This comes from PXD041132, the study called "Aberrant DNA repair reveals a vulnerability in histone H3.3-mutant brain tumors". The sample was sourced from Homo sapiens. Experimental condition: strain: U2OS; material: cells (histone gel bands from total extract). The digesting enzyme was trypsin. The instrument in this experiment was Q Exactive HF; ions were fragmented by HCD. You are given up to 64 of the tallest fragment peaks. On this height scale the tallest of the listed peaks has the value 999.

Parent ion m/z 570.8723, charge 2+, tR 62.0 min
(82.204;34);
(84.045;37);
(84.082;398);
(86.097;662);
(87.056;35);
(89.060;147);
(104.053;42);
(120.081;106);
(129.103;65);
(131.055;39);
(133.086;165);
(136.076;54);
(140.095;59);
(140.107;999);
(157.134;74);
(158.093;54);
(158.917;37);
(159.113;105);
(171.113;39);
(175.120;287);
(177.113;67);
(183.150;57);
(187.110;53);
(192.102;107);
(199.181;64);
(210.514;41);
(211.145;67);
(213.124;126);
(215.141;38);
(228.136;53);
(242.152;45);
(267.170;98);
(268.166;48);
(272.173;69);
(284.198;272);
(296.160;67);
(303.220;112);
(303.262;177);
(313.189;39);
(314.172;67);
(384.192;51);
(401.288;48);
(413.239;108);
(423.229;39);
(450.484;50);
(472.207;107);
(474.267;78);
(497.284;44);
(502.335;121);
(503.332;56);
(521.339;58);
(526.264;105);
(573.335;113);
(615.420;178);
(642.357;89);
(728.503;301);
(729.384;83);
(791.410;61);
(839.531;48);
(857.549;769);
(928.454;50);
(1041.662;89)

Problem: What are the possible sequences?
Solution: VK(prop)ELLTLIR
Confidence: 0.90
Also possible: none

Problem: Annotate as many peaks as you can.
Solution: y7 at 857.55, immonium L/I at 86.10, y6 at 728.50, y1 at 175.12, b2 at 284.20, y5 at 615.42, y4 at 502.34, b3 at 413.24, b2-NH3 at 267.17, y8 at 1041.66, y8^2 at 521.34, y1-NH3 at 158.09, y3 at 401.29, y7-H2O at 839.53, immonium E-H2O at 84.05

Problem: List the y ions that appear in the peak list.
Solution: y1, y3, y4, y5, y6, y7 and y8.

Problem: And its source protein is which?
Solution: Peroxisomal acyl-coenzyme A oxidase 1 (ACOX1, Q15067), residues 592 to 600.